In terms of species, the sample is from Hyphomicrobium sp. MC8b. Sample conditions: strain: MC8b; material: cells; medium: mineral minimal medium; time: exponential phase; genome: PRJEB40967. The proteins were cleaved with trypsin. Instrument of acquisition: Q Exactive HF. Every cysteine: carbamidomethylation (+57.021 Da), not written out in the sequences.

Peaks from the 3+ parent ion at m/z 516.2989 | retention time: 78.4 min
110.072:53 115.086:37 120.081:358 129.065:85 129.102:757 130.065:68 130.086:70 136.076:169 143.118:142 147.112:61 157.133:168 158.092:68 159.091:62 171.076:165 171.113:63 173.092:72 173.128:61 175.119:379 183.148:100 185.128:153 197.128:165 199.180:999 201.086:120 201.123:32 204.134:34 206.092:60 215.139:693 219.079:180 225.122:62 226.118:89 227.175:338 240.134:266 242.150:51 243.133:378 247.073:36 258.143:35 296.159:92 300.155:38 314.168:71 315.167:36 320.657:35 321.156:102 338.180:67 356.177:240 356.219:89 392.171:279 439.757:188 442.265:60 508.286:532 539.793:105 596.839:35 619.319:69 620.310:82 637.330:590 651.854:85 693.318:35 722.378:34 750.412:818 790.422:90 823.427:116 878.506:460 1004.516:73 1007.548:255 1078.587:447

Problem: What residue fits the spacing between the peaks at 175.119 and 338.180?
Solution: Subtraction gives 163.061, which matches the residue mass of tyrosine (Y) (163.063).

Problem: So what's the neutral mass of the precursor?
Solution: With 1.00728 as the proton mass, (m/z − 1.00728) × 3 = 1545.875 Da.

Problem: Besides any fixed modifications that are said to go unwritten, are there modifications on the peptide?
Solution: No reportable modification.

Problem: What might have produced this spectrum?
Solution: LLEIAEKLEGLYR
Reliability: 0.99

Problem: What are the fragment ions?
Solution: y1 175.12; y2 338.18; y4 508.29; y5 637.33; y6 750.41; y7 878.51; y7++ 439.76; y8 1007.55; y9 1078.59; y9++ 539.79; b2 227.18; b3 356.22; y1-NH3 158.09; y2-NH3 321.16; y5-H2O 619.32; y11-H2O++ 651.85; b11-NH3++ 596.84; a2 199.18; int. GL-CO 143.12; int. IA-CO 157.13; int. GL 171.11; int. AE-CO 173.09; int. IA 185.13; int. AE 201.09; int. LE-CO 215.14; int. LE-H2O 225.12; int. EK-H2O 240.13; int. LE 243.13; int. EK 258.14; int. EIA-H2O 296.16; int. LEG 300.16; int. EIA 314.17; int. IAEK 442.27; Imm-Y 136.08

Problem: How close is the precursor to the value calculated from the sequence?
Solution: The theoretical value, m/z 516.2995, yields a relative error of -1.1 ppm.